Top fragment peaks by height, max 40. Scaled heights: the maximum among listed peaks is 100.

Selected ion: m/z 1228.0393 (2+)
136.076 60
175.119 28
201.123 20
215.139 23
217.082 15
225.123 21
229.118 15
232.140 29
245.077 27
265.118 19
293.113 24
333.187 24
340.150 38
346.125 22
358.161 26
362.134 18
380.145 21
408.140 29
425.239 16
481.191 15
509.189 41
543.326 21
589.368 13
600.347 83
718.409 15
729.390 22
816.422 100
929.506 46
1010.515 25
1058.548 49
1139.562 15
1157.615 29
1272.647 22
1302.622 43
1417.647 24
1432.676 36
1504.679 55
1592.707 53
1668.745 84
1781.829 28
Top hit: EIDIDNYC[+57.0215]C[+57.0215]DVEISEGPLTGR (very high)
Theoretical neutral mass: 2454.0679 Da
Precursor mass error: -1.6 ppm
Intensity explained: 59%
Bond coverage: 14 of 20
Protein match: DNA/RNA-binding protein KIN17 (LOC118278526, A0A2H1VG81)
Protein positions: 350-370
Protein's organism: Spodoptera frugiperda
Measured neutral mass: 2454.064 Da
Order taken from the database: E1-D3, I4-Y7, P17-L18
Interpreted peaks:
816.422 → y8
600.347 → y6
136.076 → immonium Y
1592.707 → y14
1058.548 → y10
929.506 → y9
340.150 → b3-H2O
1432.676 → y13
232.140 → y2
1157.615 → y11
175.119 → y1
358.161 → b3
333.187 → y3
215.139 → a2
1272.647 → y12
729.390 → y7
543.326 → y5
225.123 → b2-H2O
201.123 → internal-IS
217.082 → internal-SE
229.118 → internal-ID

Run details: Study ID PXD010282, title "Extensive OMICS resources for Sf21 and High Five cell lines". Species in the dataset: Spodoptera frugiperda and Trichoplusia ni. The sample: strain: Sf21; material: cells; extract: tryptic peptides, high pH reversed-phase prefractionated; method: MaxQuant Andromeda peak list, HCD FTMS. The peptides come from proteins digested with trypsin. Peaks come from MaxQuant's processed lists, in which most multiply charged fragments are given as 1+.